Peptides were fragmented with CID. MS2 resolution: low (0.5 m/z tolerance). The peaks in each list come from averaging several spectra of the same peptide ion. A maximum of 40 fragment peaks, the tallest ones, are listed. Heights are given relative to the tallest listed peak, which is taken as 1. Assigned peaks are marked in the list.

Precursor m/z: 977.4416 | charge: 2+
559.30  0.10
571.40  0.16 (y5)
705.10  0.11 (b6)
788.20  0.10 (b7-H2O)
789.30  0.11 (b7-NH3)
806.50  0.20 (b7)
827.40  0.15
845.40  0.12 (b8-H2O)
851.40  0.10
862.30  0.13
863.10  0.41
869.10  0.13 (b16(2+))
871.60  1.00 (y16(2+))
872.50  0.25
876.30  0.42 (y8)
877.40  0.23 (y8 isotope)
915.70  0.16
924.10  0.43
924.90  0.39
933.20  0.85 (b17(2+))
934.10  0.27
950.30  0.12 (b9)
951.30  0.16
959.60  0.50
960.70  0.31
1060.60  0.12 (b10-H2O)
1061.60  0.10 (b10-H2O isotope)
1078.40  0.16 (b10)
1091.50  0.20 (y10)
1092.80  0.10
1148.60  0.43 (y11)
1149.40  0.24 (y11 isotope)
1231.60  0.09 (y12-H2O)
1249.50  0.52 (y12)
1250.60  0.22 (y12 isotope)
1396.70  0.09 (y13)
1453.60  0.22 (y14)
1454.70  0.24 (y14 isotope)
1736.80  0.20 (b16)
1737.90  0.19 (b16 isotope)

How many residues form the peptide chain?
It has 18 residues.

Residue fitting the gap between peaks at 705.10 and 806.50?
The spacing comes out at 101.40. That corresponds to threonine (T), residue mass 101.05.

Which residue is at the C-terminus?
Alanine, written A.

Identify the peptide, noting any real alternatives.
VIC[Carbamidomethyl]QGFTGSQGTFHSEQA, high

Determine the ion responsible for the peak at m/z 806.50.
You are looking at b7 at m/z 806.50, which corresponds to the first 7 residues (VICQGFT), charge 1+.

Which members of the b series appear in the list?
b6, b7, b9, b10, b16 and b17.

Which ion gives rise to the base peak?
The signal at m/z 871.60 is annotated y16(2+): the last 16 residues (CQGFTGSQGTFHSEQA), charge 2+.